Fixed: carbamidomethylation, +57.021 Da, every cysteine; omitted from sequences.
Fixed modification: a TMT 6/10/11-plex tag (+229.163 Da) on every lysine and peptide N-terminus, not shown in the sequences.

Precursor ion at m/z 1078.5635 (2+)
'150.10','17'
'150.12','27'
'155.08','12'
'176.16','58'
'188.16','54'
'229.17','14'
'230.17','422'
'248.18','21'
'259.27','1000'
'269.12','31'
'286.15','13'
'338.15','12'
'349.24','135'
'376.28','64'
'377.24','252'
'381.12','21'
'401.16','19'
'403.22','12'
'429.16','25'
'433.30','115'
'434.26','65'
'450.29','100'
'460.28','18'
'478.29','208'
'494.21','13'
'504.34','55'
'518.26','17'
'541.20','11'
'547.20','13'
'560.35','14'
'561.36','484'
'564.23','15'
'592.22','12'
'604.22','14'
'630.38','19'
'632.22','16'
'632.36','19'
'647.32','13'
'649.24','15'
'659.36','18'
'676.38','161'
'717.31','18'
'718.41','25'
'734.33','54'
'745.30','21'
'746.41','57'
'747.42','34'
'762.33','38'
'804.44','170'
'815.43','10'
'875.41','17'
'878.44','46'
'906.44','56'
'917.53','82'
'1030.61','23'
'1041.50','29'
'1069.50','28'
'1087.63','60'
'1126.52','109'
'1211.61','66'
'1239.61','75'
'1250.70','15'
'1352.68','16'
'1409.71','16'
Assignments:
376.28  y1
433.30  y2
504.34  y3
561.36  y4
676.38  y5
747.42  y6
804.44  y7
917.53  y8
1030.61  y9
1087.63  y10
1250.70  y11
377.24  b1
478.29  b2
632.36  b4
746.41  b5
906.44  b6
1069.50  b7
1126.52  b8
1239.61  b9
1352.68  b10
1409.71  b11
659.36  y5-NH3
460.28  b2-H2O
349.24  a1
450.29  a2
718.41  a5
878.44  a6
1041.50  a7
1211.61  a9
155.08  PG internal
269.12  PGN internal
381.12  CYG internal
429.16  PGNC internal
494.21  CYGL internal
592.22  PGNCY internal
649.24  PGNCYG internal
230.17  whole tag
Rank 1: FTPGNCYGLIGAN[Deamidated]GAGK
Confidence: confident
Molecular formula: C90[13C]8H152N22[15N]2O28S
Calculated mass: 2155.1138 Da
Mass error: -0.6 ppm
Share of listed intensity explained: 66%
Backbone bonds with an ion: 15 of 16
Protein: Uncharacterized ABC transporter ATP-binding protein YkpA (ykpA, O31716)
Location: 24-40
Protein's organism: Bacillus subtilis

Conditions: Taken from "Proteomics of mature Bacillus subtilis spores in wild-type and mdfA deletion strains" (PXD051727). Sample species: Bacillus subtilis PY79. The sample: strain: PY79; material: mature spores; extract: high pH reversed-phase peptide fraction; fraction: 5. Enzyme: trypsin. Spectra from Orbitrap Fusion.